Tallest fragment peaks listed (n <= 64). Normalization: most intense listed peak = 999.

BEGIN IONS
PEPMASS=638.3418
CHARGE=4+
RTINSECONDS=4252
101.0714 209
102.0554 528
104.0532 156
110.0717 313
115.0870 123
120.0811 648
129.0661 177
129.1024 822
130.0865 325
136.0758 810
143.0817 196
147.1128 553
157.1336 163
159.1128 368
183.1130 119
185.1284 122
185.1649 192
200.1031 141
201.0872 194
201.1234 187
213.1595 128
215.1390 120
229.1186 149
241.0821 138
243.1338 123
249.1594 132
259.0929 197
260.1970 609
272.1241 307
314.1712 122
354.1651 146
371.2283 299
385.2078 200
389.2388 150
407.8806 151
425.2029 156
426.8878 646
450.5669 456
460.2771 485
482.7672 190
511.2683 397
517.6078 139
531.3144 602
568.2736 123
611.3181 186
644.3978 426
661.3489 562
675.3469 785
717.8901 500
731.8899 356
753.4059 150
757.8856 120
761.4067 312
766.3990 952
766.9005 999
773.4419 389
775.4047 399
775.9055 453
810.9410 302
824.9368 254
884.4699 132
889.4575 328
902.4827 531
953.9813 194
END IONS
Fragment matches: 147.11 = y1 +K; 260.20 = y2 +L; 389.24 = y3 +E; 460.28 = y4 +A; 531.31 = y5 +A; 644.40 = y6 +L; 773.44 = y7 +E; 902.48 = y8 +E; 482.77 = b8(2+); 611.32 = b10(2+) +QE; 407.88 = b10(3+); 426.89 = b11(3+) +G; 675.35 = b12(2+) +A; 450.57 = b12(3+); 731.89 = b13(2+) +L; 775.40 = b14(2+) +S; 824.94 = b15(2+) +V; 889.46 = b16(2+) +E; 953.98 = b17(2+) +E; 129.10 = y1-H2O; 130.09 = y1-NH3; 371.23 = y3-H2O; 884.47 = y8-H2O; 766.40 = b14-H2O(2+); 115.09 = int AA-CO; 129.07 = int GA; 143.08 = int AA; 157.13 = int LA-CO; 183.11 = int LS-H2O; 185.13 = int LA; 200.10 = int AQ; 201.09 = int AE; 201.12 = int LS; 215.14 = int EL-CO; 229.12 = int VE; 241.08 = int EE-H2O; 243.13 = int EL; 259.09 = int EE; 272.12 = int AAE; 314.17 = int ELA; 385.21 = int ELAA; 101.07 = Imm-Q; 102.06 = Imm-E; 104.05 = Imm-M; 110.07 = Imm-H; 766.90 = b14-H2O(2+) iso1; 775.91 = b14(2+) iso1
Interpretation: RAMLAQRHQEGALSVEELAAELK [99%]
Modifications: none | Formula: C108H184N34O35S | Monoisotopic mass: 2549.3384 Da | Cleavages seen: 14 of 22 | From protein: Epiplakin (Eppk1, Q8R0W0) | Protein's organism: Mus musculus

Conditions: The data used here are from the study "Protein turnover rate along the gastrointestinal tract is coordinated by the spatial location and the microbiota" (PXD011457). The biological source of the sample is Mus musculus. Sample details: fraction: SAX fraction pH 3. Protein cleavage by trypsin. Precursor fragmentation: HCD.